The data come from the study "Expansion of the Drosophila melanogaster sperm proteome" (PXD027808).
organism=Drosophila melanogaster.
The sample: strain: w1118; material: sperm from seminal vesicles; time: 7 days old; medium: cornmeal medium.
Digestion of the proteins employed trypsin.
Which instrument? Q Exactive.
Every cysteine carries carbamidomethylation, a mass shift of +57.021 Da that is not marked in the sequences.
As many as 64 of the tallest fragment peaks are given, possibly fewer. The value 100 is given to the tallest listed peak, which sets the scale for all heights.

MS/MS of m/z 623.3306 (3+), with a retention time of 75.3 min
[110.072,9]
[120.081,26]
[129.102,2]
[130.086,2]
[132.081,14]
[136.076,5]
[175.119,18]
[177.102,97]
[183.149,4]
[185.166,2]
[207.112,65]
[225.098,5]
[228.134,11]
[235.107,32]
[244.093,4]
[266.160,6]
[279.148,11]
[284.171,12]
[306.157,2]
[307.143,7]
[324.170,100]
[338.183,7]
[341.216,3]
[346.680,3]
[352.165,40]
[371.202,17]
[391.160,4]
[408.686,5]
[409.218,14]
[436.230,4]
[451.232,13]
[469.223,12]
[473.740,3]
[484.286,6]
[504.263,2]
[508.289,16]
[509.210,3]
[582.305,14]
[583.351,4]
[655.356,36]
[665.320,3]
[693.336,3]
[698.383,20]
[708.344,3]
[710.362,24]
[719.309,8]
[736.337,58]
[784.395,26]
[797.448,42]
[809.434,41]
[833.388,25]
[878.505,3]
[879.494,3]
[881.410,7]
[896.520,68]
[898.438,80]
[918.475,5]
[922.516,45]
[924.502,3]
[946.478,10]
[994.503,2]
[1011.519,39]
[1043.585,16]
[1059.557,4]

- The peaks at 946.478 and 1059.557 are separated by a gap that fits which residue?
  They sit 113.079 apart, and that matches leucine or isoleucine (L/I) (residue mass 113.084).

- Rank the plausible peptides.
  - INHAADNPLLVQLYMR (almost certain)

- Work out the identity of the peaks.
  Imm-H 110.072, Imm-Y 136.076, y1 175.119, b2 228.134, y2 306.157, internal LVQ 341.216, b8-NH3 2+ 408.686, b4 436.230, y3 469.223, b9 2+ 473.740, y4 582.305, y5-NH3 693.336, a7 708.344, y5 710.362, b7-NH3 719.309, b7 736.337, y6 809.434, b8 833.388, a9 918.475, y7 922.516, b9 946.478, b10 1059.557

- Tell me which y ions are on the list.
  y1, y2, y3, y4, y5, y6 and y7.